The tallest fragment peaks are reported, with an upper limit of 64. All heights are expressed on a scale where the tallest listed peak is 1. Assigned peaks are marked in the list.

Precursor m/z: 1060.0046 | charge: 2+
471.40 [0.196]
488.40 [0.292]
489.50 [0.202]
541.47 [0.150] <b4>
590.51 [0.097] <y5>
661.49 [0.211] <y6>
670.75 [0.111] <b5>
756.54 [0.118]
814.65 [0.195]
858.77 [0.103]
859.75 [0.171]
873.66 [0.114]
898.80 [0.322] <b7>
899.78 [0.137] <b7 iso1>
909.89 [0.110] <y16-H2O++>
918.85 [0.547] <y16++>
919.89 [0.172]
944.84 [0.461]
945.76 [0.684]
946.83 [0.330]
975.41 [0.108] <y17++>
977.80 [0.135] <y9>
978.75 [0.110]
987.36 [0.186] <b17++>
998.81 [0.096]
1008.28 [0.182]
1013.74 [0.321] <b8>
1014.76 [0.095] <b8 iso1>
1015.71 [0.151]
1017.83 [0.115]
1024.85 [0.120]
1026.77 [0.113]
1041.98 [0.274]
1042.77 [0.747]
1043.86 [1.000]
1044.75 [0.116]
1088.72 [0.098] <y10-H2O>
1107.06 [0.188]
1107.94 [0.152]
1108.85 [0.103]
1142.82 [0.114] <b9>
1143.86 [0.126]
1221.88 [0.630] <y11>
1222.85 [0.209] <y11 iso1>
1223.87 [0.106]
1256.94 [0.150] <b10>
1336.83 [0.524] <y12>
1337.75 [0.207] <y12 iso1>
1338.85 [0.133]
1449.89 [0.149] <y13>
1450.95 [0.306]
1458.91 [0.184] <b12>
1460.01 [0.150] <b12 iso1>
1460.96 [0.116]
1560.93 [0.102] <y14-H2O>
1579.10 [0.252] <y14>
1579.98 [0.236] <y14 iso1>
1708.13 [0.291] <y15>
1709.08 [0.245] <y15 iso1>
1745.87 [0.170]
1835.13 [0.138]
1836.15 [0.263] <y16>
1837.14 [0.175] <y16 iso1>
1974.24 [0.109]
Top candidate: [Carbamidomethyl]-IIKEELDDENSDASQLDK
Certainty: 0.80
Lower-ranked matches: anything else, probability 0.20

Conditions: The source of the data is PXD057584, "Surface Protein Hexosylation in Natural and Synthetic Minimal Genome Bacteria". Species in the dataset: Mycoplasmoides genitalium G37 and Mycoplasma mycoides subsp. capri str. GM12. Experimental condition: strain: JCVI-Syn3A; material: membrane-enriched cell fraction; genotype: synthetic minimal genome; medium: SP4 medium with 3 mg/mL maltose; time: stationary phase; extract: trypsin/Lys-C digest, C18 cleanup. The proteins had been digested by trypsin. Note that the instrument was LTQ Orbitrap Velos Pro. Fragments were measured at unit resolution, so match them within 0.5 m/z.